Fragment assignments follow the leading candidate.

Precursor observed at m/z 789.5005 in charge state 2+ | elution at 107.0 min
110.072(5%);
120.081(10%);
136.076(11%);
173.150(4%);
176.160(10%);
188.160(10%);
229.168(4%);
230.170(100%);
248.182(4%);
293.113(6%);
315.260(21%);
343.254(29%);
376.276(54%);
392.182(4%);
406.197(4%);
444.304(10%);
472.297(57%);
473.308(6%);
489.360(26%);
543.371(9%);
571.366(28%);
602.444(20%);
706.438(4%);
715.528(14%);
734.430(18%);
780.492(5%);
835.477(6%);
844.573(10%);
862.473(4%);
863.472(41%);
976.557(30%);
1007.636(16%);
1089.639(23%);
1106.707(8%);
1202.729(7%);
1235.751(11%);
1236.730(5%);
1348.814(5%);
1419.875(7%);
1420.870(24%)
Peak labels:
- tag ion, 230.170
- b2, 472.297
- y1, 376.276
- b5, 863.472
- b6, 976.557
- b1, 343.254
- b3, 571.366
- y2, 489.360
- b7, 1089.639
- a1, 315.260
- y3, 602.444
- b4, 734.430
- y6, 1007.636
- y4, 715.528
- immonium Y, 136.076
- y8, 1235.751
- a2, 444.304
- y5, 844.573
- a3, 543.371
- y7, 1106.707
- b8, 1202.729
- int. YE, 293.113
- a5, 835.477
- p-H2O²⁺, 780.492
- int. YEL, 406.197
- int. EVY, 392.182
- a4, 706.438
Match: (tmt)-LEVYELLLK(tmt)
P(correct): 99%
Competing matches: none
Mods: a TMT 6/10/11-plex tag on the N-terminus and a TMT 6/10/11-plex tag on K9
Chemical formula: C70[13C]8H130N12[15N]2O19
Calculated monoisotopic mass: 1576.9846 Da
Precursor mass error: +1.2 ppm
Source protein: Inter-alpha-trypsin inhibitor heavy chain 4 (ITIH4, A0ABI7XZM6)
Location: 209-217

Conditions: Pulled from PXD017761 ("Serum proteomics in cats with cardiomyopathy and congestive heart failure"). Sampled organism(s): Felis catus. The study looks for serum protein biomarkers of feline primary cardiomyopathy with congestive heart failure. Serum from cats with cardiomyopathy and congestive heart failure, cats with asymptomatic cardiomyopathy and healthy cats was compared by TMT-based quantitative proteomics. Each run is a TMT sixplex pool of five samples plus a pooled internal standard. Experimental condition: material: serum. The protease used was trypsin. Instrument for these spectra: Q Exactive.